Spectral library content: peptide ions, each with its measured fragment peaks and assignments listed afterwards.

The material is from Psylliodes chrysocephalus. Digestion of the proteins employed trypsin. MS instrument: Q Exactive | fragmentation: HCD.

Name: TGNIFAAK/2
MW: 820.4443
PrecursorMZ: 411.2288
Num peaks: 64
70.066 13
72.081 20
74.061 100 a1
84.045 27
84.081 23 immonium K-17
86.097 69 immonium L/I
87.056 25 immonium N
88.040 3
101.071 7
102.055 11
110.072 11
120.081 20 immonium F
129.102 67 y1-18
130.086 14 y1-17
131.082 34 a2
136.076 11
140.070 3
147.113 33 y1
157.097 7
157.133 8
159.076 47 b2
168.065 3
172.071 6 internal GN
175.119 12
185.092 6
185.165 8
187.144 13
199.180 7
200.140 17 y2-18
201.123 4 y2-17
203.103 43
207.112 3
215.139 6
218.150 17 y2
222.315 3
228.135 6 internal NI
231.097 24
251.149 3
255.108 5 b3-18
273.120 18 b3
278.152 3
288.203 3
289.187 21 y3
326.171 3
328.696 6
354.170 3
356.199 5
358.209 3
367.197 3
402.224 7 p-18^2
402.720 6 p-17^2
436.255 31 y4
440.232 3
476.282 10
477.284 14
492.273 3
492.769 14
549.338 10 y5
589.365 9
590.370 20
663.380 9 y6
664.369 7
703.379 3 y7-17
720.398 9 y7
Reliability: confident

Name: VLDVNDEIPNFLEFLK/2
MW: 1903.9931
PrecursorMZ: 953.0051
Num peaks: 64
147.113 5 y1
185.165 25 a2
187.108 13 internal DV-28
212.103 3 internal PN
213.160 22 b2
214.120 3 internal VN
215.103 7 internal DV
229.117 4 internal LD
230.077 6 internal ND
260.197 4 y2
261.158 3 internal FL
328.186 69 b3
329.145 8 internal DVN
358.161 3 internal DEI
359.119 11 internal NDE
359.171 8 internal PNF
390.202 3 internal FLE
399.261 11 a4
407.265 10 y3
427.256 6 b4
441.160 3
442.226 3
444.170 6 internal DVND
458.186 6 internal VNDE
472.202 4 internal NDEI
472.270 4
496.273 3
536.310 9 y4
540.229 3
556.191 3
557.249 3
571.270 4
573.214 7
601.298 12 internal PNFLE
611.307 2
639.301 5 b6-17
640.295 2
649.394 7 y5
656.324 4 b6
669.273 4
672.282 3
686.298 7
718.391 3
720.378 3
748.368 10 internal PNFLEF
767.362 3 b7-18
768.346 5 b7-17
785.366 7 b7
796.463 5 y6
799.372 2
833.458 3
861.452 7
881.447 4
898.450 3 b8
910.512 3 y7
990.539 4
1007.556 100 y8
1120.642 16 y9
1249.686 9 y10
1364.709 12 y11
1461.715 3 y12-17
1478.754 23 y12
1577.820 4 y13
1692.847 6 y14
Reliability: confident